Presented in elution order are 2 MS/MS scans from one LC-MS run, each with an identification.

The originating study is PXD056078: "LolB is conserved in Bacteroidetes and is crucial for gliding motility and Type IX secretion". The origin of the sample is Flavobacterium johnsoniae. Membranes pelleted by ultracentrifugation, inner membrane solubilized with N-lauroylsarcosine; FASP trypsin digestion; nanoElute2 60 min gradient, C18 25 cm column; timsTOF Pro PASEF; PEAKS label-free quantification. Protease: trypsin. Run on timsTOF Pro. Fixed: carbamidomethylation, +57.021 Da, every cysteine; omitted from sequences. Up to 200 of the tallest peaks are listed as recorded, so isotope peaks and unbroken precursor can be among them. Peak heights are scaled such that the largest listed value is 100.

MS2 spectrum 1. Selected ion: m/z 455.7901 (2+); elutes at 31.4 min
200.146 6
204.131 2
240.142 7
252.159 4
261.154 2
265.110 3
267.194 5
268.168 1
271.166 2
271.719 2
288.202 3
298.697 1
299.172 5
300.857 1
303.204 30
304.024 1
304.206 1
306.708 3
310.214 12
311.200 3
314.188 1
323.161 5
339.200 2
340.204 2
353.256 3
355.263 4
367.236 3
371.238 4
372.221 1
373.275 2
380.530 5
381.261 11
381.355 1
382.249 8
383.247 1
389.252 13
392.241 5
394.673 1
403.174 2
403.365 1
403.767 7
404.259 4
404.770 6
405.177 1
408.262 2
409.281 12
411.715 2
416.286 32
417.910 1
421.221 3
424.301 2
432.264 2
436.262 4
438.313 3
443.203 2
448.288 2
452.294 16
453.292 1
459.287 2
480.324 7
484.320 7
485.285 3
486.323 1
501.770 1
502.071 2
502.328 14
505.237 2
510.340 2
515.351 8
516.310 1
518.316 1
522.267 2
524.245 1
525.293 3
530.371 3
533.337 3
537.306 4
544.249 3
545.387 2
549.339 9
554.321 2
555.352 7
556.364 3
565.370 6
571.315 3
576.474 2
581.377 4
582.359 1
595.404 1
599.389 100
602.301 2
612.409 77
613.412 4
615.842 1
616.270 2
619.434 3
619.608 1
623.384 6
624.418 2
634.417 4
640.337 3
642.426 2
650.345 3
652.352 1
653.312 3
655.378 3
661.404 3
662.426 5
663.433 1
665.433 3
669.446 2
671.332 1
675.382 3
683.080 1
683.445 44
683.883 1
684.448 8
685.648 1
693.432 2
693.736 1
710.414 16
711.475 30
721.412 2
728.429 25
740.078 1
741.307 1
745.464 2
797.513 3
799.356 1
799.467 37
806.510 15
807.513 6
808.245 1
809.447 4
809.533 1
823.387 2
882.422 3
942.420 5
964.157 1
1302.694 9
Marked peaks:
mz,ion
204.131,y2
268.168,APV internal
299.172,b3
303.204,y3
304.206,y3 M+1
306.708,y6^2
310.214,PVL internal
409.281,PVLV internal
416.286,y4
515.351,y5
612.409,y6
613.412,y6 M+1
683.445,y7
684.448,y7 M+1
Sequence: NLAPVLVGK
Chance of being right: 99%
Lower-ranked matches: -
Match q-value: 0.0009; Residues whose order the peaks leave open: N1-L2, G8-K9
Likely interfering peptide: LAEPLTLR (2+, m/z 456.78): y2 288.202, y3 389.252, y5 599.389, y6 728.429, y7 799.467

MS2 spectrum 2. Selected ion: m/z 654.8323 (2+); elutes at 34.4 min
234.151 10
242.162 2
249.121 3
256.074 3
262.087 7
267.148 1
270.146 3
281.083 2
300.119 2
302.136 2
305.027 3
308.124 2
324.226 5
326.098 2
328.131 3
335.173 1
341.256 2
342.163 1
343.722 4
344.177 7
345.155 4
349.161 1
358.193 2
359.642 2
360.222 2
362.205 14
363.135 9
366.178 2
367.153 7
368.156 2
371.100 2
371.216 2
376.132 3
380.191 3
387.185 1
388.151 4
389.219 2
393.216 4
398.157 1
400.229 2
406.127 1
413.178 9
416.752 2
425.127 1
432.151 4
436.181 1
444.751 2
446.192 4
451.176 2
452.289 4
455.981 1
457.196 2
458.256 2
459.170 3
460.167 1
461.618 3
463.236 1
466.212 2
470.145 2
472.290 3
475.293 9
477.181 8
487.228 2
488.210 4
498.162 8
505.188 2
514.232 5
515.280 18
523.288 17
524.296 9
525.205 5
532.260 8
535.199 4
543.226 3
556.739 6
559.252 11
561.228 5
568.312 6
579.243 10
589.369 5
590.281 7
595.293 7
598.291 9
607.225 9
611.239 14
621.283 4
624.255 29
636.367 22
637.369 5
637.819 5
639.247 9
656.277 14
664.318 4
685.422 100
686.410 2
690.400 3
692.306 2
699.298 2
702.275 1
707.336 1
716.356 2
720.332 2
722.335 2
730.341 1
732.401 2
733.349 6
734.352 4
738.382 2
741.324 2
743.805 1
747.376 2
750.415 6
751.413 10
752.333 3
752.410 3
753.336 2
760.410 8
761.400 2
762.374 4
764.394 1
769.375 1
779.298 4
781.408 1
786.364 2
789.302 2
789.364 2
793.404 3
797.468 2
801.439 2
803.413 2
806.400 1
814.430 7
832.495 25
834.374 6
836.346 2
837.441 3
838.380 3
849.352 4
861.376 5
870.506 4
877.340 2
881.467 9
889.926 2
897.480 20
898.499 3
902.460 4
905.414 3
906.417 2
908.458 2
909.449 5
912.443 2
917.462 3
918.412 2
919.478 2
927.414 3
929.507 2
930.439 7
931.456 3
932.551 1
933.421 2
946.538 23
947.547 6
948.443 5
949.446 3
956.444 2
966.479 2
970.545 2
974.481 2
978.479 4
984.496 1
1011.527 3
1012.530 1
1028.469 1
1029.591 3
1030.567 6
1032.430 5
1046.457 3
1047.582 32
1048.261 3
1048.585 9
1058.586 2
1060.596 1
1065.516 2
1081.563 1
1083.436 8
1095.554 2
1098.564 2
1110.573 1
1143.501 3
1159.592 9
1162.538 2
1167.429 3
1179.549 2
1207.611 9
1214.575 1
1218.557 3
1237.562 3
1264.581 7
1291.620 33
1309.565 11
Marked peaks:
mz,ion
262.087,b2
362.205,y3
363.135,b3
376.132,CTN internal
416.752,y7^2
452.289,PILQ internal
458.256,y4-NH3
459.170,b4-H2O
475.293,y4
477.181,b4
515.280,y9-H2O^2
607.225,b5-NH3
624.255,b5
685.422,y6
832.495,y7
834.374,b7
929.507,y8-NH3
930.439,b8-NH3
946.538,y8
947.547,y8 M+1
1029.591,y9-H2O
1030.567,y9-NH3
1047.582,y9
1048.585,y9 M+1
1162.538,b10
1207.611,y10
Sequence: TCTNFPILQSK
Chance of being right: 99%
Lower-ranked matches: -
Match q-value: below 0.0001; Residues whose order the peaks leave open: P6-I7, Q9-S10